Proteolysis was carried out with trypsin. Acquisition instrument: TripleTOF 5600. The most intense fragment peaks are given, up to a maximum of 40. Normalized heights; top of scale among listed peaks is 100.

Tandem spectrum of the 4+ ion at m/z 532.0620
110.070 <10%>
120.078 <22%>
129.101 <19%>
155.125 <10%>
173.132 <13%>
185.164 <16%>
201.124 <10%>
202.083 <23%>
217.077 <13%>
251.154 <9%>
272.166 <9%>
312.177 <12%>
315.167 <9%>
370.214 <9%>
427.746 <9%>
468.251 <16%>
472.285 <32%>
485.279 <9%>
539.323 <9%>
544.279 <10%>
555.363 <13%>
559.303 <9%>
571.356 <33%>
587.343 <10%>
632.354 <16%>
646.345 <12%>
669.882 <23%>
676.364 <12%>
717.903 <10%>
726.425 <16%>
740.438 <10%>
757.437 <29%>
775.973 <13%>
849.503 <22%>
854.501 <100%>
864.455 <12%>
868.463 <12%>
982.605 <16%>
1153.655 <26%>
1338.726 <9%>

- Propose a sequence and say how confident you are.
  LSNIFVIGKGNKPWVSLPR 99%

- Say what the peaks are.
  120.078 -> Imm-F, 173.132 -> a2, 201.124 -> b2, 202.083 -> internal SN, 315.167 -> b3, 370.214 -> y6-18^2, 427.746 -> y7^2, 472.285 -> y4, 571.356 -> y5, 669.882 -> y12^2, 717.903 -> y13-17^2, 726.425 -> y13^2, 757.437 -> y6, 775.973 -> y14^2, 849.503 -> y15^2, 854.501 -> y7, 1153.655 -> y10

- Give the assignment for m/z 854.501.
  m/z 854.501, ion y7, the last 7 residues (PWVSLPR), charge 1+.

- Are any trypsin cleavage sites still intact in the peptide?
  1 missed, following K9.

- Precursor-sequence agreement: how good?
  Error in ppm: -0.9 (calculated m/z 532.0625).